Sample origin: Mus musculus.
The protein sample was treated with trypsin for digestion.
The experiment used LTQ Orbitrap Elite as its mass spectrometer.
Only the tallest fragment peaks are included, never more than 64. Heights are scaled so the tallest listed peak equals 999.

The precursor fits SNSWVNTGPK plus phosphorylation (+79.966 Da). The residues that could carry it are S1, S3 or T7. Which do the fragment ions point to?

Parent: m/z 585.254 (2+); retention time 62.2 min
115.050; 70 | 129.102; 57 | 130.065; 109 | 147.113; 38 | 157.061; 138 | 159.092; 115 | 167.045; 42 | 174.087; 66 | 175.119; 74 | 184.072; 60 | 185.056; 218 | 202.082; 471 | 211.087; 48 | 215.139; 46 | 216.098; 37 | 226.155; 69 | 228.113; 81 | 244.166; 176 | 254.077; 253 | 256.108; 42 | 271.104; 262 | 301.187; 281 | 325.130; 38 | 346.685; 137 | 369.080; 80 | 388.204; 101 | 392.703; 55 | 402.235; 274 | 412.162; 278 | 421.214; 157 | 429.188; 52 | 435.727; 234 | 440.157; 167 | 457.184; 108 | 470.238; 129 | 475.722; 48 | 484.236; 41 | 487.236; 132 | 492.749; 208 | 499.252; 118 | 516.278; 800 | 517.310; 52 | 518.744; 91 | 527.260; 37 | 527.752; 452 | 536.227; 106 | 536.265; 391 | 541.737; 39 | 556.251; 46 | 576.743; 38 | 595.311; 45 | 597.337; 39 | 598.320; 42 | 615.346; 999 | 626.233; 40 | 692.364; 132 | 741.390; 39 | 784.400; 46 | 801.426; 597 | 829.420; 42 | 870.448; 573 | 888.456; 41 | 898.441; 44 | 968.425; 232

Fits S3, not S1: b2 at 202.082, y9++ at 541.737 and y8 at 968.425. Localization to S3 is in line with y5 at 516.278, y6 at 615.346 and y7 at 801.426; localization to T7 is not. Site assignment: S3 (SNS[Phospho]WVNTGPK).

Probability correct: 0.99
Assigned peaks: y1-H2O 129.102, y1 147.113, imm(W) 159.092, a2 174.087, b2-H2O 184.072, b2-NH3 185.056, b2 202.082, NT internal 216.098, y2-H2O 226.155, y2 244.166, b3-H3PO4 271.104, y3 301.187, b3 369.080, y7-NH3++ 392.703, y4 402.235, y8-H3PO4++ 435.727, b4-H3PO4 457.184, y9-H3PO4++ 492.749, y5-NH3 499.252, y5 516.278, precursor-H3PO4++ 536.265, y9++ 541.737, b5-H3PO4 556.251, precursor-NH3++ 576.743, y6-H2O 597.337, y6-NH3 598.320, y6 615.346, y7-NH3 784.400, y7 801.426, y8-H3PO4 870.448, y8 968.425